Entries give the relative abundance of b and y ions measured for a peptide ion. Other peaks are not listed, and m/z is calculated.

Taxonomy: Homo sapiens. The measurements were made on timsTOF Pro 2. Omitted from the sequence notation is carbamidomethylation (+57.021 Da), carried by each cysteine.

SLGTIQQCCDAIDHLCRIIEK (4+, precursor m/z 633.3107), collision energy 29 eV
201.123|0.530 = b2+
258.145|0.461 = b3+
359.193|0.217 = b4+
389.239|0.323 = y3+
472.277|0.221 = b5+
534.803|0.618 = y8++
592.316|0.825 = y9++
600.335|0.553 = b6+
648.858|0.498 = y10++
658.425|0.336 = y5+
684.377|0.304 = y11++
728.394|0.111 = b7+
741.890|0.512 = y12++
818.455|0.138 = y6+
821.906|1.000 = y13++
888.424|0.226 = b8+
901.921|0.673 = y14++
931.539|0.277 = y7+
965.950|0.650 = y15++
1029.979|0.166 = y16++
1048.455|0.295 = b9+
1086.522|0.470 = y17++
1137.045|0.332 = y18++
1183.625|0.249 = y9+
1367.746|0.369 = y11+
1462.630|0.309 = b13+

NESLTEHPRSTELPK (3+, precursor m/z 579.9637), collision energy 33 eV
244.166|0.243 = y2+
331.125|0.235 = b3+
357.250|0.041 = y3+
464.267|0.478 = y8++
532.796|0.892 = y9++
545.257|0.459 = b5+
597.317|0.623 = y10++
647.841|0.492 = y11++
674.299|0.425 = b6+
674.372|0.164 = y6+
691.321|0.388 = b12++
704.383|0.515 = y12++
747.863|0.429 = b13++
747.899|1.000 = y13++
811.358|0.302 = b7+
812.420|0.403 = y14++
927.526|0.702 = y8+
1294.675|0.086 = y11+

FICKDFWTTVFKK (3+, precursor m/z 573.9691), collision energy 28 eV
422.276|0.525 = y3+
499.234|0.827 = b7++
521.345|0.820 = y4+
622.392|0.806 = y5+
664.312|0.568 = b5+
723.440|0.554 = y6+
730.374|0.705 = y11++
786.916|1.000 = y12++
787.397|0.180 = b12++
811.381|0.410 = b6+
909.519|0.403 = y7+
997.460|0.403 = b7+
1171.615|0.216 = y9+

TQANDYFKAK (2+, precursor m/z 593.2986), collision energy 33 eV
218.150|0.165 = y2+
230.114|0.321 = b2+
301.151|0.154 = b3+
346.245|0.193 = y3+
415.194|0.154 = b4+
493.313|0.176 = y4+
656.377|0.158 = y5+
693.284|0.288 = b6+
771.404|0.111 = y6+
885.446|0.369 = y7+
956.484|1.000 = y8+
968.447|0.070 = b8+
1084.542|0.137 = y9+

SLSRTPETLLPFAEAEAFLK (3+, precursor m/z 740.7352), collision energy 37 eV
260.197|0.314 = y2+
386.203|0.294 = b7++
407.265|0.283 = y3+
436.727|0.598 = b8++
478.302|0.147 = y4+
493.269|0.472 = b9++
545.304|0.176 = b5+
549.811|0.246 = b10++
561.795|1.000 = y10++
607.345|0.165 = y5+
618.337|0.428 = y11++
678.382|0.132 = y6+
771.400|0.048 = b7+
771.912|0.220 = b14++
807.425|0.283 = y7+
807.430|0.167 = b15++
838.451|0.235 = y15++
872.447|0.404 = b8+
878.462|0.132 = y8+
985.531|0.583 = b9+
1010.541|0.154 = y18++
1025.530|0.222 = y9+
1098.615|0.773 = b10+
1122.583|0.631 = y10+
1235.667|0.099 = y11+